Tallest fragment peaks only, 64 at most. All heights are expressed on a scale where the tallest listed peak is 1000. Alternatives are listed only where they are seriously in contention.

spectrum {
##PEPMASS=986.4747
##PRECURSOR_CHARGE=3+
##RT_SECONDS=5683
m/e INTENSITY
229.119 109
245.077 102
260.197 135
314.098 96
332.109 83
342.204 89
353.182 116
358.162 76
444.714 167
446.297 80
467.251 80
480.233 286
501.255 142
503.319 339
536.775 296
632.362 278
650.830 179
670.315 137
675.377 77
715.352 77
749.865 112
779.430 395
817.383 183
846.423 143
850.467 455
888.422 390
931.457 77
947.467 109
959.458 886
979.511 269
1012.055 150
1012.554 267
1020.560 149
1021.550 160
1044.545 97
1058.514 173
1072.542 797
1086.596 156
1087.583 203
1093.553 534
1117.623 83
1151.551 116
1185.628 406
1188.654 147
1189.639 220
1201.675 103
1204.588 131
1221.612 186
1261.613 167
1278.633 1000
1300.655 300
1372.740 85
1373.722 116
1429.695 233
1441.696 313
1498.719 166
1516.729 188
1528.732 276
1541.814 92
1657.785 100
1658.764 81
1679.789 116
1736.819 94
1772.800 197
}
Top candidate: APTREDFAALLDESYGQNEAFEGSVIK [confident, 99%]
Precursor mass error: -2.3 ppm
Explained intensity: 78%
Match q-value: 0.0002
Precursor neutral mass: 2956.402 Da
Residues whose order the peaks leave open: A1-D6, S24-V25, I26-K27
Peak assignments:
y2 260.197
y4 446.297
y5 503.319
y6 632.362
y7 779.430
y8 850.467
y9 979.511
y10 1093.553
y11 1221.612
y12 1278.633
y13 1441.696
y14 1528.732
y15 1657.785
y16 1772.800
b6 670.315
b7 817.383
b8 888.422
b8 2+ 444.714
b9 959.458
b9 2+ 480.233
b10 1072.542
b10 2+ 536.775
b11 1185.628
b12 1300.655
b12 2+ 650.830
b13 1429.695
b13 2+ 715.352
b14 1516.729
b15 1679.789
b16 1736.819
y11-NH3 1204.588
y12-NH3 1261.613
b14-H2O 1498.719
b14-H2O 2+ 749.865
a10 1044.545
internal LD 229.119
internal ED 245.077
internal DES-H2O 314.098
internal DES 332.109
internal LLD 342.204
internal LDE 358.162

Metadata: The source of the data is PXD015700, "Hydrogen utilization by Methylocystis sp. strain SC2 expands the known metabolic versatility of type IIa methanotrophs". organism=Methylocystis hydrogenophila. The sample: strain: SC2; material: cells. Protein cleavage by trypsin. Mass spectrometer used: Q Exactive.